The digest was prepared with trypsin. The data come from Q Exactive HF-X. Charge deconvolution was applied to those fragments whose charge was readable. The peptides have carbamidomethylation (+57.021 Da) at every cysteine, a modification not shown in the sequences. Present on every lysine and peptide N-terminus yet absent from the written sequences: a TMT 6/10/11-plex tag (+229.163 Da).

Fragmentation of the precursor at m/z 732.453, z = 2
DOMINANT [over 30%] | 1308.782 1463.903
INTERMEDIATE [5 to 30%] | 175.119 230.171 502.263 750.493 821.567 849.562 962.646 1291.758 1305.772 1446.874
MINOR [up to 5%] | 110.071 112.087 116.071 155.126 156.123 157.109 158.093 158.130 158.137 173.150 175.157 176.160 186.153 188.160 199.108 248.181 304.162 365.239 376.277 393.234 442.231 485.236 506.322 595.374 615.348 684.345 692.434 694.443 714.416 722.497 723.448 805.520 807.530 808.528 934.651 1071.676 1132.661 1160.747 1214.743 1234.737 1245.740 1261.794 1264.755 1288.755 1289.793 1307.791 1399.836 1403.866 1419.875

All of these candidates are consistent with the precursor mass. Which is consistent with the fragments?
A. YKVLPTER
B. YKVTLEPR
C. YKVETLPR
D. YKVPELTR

Candidate A, YKVLPTER.

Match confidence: firm, 99%
Peak assignments:
mz,ion
1463.90,prec
230.17,cleaved tag
175.12,y1
962.65,b4
849.56,b3
750.49,b2
502.26,y4
821.57,a3
934.65,a4
1160.75,b6
1289.79,b7
485.24,y4-NH3
393.23,b1
714.42,y6
365.24,a1
112.09,imm(R-NH3)
615.35,y5
723.45,prec-H2O++
1071.68,y7
158.09,y1-NH3
1261.79,a7
304.16,y2
722.50,a2
157.11,y1-H2O